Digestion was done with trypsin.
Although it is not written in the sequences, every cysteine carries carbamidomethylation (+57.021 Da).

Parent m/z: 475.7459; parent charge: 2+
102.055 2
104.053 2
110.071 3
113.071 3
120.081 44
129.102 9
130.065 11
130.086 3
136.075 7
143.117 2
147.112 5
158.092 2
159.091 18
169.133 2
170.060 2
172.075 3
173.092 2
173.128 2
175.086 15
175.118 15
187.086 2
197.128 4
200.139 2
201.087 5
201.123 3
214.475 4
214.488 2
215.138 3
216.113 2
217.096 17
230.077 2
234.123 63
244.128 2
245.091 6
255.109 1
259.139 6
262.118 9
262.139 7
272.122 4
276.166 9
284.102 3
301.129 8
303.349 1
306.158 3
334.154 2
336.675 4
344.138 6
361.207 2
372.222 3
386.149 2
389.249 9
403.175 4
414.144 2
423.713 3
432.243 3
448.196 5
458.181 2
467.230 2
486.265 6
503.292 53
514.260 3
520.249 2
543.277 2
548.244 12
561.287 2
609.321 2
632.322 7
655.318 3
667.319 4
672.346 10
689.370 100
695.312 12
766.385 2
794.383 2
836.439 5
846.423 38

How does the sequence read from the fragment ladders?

The precursor at m/z 475.7459, charge 2+, has a neutral mass of 949.477 Da.

y series | from C-terminus | start H2O + H+ (19.018):
y1 175.118: +156.100 = R
y2 276.166: +101.048 = T
y3 389.249: +113.083 = L/I
y4 503.292: +114.043 = N
y5 689.370: +186.078 = W
y6 836.439: +147.069 = F
Interval from the last y ion to the full peptide (MH+): 114.05 = N

Reading the b ions from the N-terminus, with a proton (1.007) as the start:
b2 262.118: +261.111 = a gap, perhaps F + N
b3 448.196: +186.078 = W

Matched peptide: NFWNITR. Calculated mass: 949.477 Da. Note that the steps do not separate L from I.

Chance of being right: 0.99
Peak identities:
| m/z | ion |
|---|---|
| 120.081 | imm(F) |
| 158.092 | y1-NH3 |
| 159.091 | imm(W) |
| 175.118 | y1 |
| 197.128 | int(IT-H2O) |
| 215.138 | int(IT) |
| 234.123 | a2 |
| 245.091 | b2-NH3 |
| 259.139 | y2-NH3 |
| 262.118 | b2 |
| 276.166 | y2 |
| 301.129 | int(WN) |
| 306.158 | int(FW-CO) |
| 334.154 | int(FW) |
| 336.675 | y5-NH3++ |
| 372.222 | y3-NH3 |
| 389.249 | y3 |
| 448.196 | b3 |
| 467.230 | prec-NH3++ |
| 486.265 | y4-NH3 |
| 503.292 | y4 |
| 672.346 | y5-NH3 |
| 689.370 | y5 |
| 836.439 | y6 |